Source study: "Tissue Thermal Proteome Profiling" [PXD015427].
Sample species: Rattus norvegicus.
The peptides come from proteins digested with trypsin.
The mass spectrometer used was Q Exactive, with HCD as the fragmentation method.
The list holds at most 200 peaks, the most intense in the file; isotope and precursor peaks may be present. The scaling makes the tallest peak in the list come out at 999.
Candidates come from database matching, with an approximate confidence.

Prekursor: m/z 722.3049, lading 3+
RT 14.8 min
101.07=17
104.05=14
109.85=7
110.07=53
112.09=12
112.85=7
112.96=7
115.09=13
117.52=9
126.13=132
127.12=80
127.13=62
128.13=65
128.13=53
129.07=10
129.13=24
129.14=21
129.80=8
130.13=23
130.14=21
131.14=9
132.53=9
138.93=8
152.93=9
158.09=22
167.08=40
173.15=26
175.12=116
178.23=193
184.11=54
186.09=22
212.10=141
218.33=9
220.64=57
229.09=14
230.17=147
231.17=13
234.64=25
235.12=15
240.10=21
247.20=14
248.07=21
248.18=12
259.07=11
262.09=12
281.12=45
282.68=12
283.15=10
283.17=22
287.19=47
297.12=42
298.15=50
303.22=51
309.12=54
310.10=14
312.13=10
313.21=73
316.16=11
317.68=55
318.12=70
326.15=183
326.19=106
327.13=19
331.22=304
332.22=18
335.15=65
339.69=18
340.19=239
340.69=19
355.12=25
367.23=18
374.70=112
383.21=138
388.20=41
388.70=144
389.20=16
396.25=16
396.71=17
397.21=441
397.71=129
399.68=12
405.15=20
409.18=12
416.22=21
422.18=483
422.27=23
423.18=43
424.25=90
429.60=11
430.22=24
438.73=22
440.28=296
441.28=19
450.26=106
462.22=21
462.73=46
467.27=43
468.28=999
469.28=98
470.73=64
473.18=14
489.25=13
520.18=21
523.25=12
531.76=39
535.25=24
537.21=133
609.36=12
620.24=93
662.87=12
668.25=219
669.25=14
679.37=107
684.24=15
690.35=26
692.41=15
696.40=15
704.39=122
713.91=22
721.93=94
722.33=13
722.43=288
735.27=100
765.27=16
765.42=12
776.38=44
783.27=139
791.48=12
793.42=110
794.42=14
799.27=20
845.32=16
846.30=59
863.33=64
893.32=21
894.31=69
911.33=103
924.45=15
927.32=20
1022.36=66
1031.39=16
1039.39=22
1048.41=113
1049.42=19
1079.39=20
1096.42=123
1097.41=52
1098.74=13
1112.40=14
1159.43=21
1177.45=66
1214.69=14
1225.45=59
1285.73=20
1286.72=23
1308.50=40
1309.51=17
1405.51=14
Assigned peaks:
m/z 175.12: y1
m/z 335.15: y2
m/z 422.18: y3
m/z 537.21: y4
m/z 668.25: y5
m/z 783.27: y6
m/z 911.33: y7
m/z 1039.39: y8
m/z 1096.42: y9
m/z 1225.45: y10
m/z 331.22: b1
m/z 468.28: b2
m/z 234.64: b2^2+
m/z 283.17: b3^2+
m/z 679.37: b4
m/z 340.19: b4^2+
m/z 793.42: b5
m/z 397.21: b5^2+
m/z 470.73: b6^2+
m/z 535.25: b7^2+
m/z 158.09: y1-NH3
m/z 318.12: y2-NH3
m/z 405.15: y3-NH3
m/z 520.18: y4-NH3
m/z 765.27: y6-H2O
m/z 893.32: y7-H2O
m/z 894.31: y7-NH3
m/z 1022.36: y8-NH3
m/z 1079.39: y9-NH3
m/z 1308.50: y11-CH4SO
m/z 450.26: b2-H2O
m/z 776.38: b5-NH3
m/z 388.20: b5-H2O^2+
m/z 388.70: b5-NH3^2+
m/z 462.22: b6-NH3^2+
m/z 303.22: a1
m/z 440.28: a2
m/z 765.42: a5
m/z 184.11: internal PN-CO
m/z 186.09: internal GQ
m/z 212.10: internal PN
m/z 229.09: internal NN
m/z 235.12: internal HP
m/z 248.07: internal SC[Carbamidomethyl]
m/z 262.09: internal NM[Oxidation]
m/z 326.15: internal PNN
m/z 473.18: internal PNNM[Oxidation]
m/z 101.07: immonium Q
m/z 104.05: immonium M
m/z 110.07: immonium H
m/z 112.09: immonium R-NH3
m/z 230.17: cleaved tag
m/z 126.13: reporter ion
m/z 127.12: reporter ion
m/z 127.13: reporter ion
m/z 128.13: reporter ion
m/z 128.13: reporter ion
m/z 129.13: reporter ion
m/z 129.14: reporter ion
m/z 130.13: reporter ion
m/z 130.14: reporter ion
m/z 131.14: reporter ion
m/z 231.17: cleaved tag M+1
m/z 332.22: b1 M+1
m/z 340.69: b4^2+ M+1
m/z 389.20: b5-NH3^2+ M+1
m/z 423.18: y3 M+1
m/z 441.28: a2 M+1
m/z 469.28: b2 M+1
m/z 669.25: y5 M+1
m/z 794.42: b5 M+1
m/z 1097.41: y9 M+1
m/z 1309.51: y11-CH4SO M+1
Peptide: [TMT6plex]-THPNNM[Oxidation]EGQQDMDSC[Carbamidomethyl]R (almost certain)
Modified residues: a TMT 6/10/11-plex tag on the N-terminus, oxidation on M6 and carbamidomethylation on C15
Molecular formula: C80[13C]4H134N27[15N]O33S3
Matched intensity: 67%
Bond coverage: 15 of 15
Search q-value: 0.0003